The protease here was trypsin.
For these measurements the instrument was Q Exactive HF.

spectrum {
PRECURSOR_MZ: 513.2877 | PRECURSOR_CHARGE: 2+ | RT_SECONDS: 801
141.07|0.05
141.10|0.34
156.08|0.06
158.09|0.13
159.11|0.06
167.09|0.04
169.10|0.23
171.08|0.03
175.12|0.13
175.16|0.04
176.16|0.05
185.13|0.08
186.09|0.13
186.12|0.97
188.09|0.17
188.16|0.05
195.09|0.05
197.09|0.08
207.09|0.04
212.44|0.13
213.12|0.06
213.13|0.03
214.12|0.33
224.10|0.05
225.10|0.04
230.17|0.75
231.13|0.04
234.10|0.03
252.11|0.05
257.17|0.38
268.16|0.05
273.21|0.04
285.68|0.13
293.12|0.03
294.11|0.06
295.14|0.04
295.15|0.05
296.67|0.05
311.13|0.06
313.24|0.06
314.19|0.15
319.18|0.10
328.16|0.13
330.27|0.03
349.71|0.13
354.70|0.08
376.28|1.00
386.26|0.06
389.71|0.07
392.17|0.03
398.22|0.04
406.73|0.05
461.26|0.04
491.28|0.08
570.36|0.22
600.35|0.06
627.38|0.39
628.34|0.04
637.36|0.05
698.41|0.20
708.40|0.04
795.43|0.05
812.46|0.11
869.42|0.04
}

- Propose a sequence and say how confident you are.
  NVNAGGHK[TMT6plex] (98%)

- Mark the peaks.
  y1 376.28 | y3 570.36 | y4 627.38 | y4^2 314.19 | y5 698.41 | y5^2 349.71 | y6 812.46 | y6^2 406.73 | b2 214.12 | b3 328.16 | y6-NH3 795.43 | y6-NH3^2 398.22 | b2-NH3 197.09 | b3-NH3 311.13 | a2 186.12 | internal-NA-CO 158.09 | internal-GH-CO 167.09 | internal-NA 186.09 | internal-GH 195.09 | internal-GGH 252.11 | tag ion 230.17

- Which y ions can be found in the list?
  y1, y3, y4, y5 and y6.

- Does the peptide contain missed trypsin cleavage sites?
  Missed sites: 0.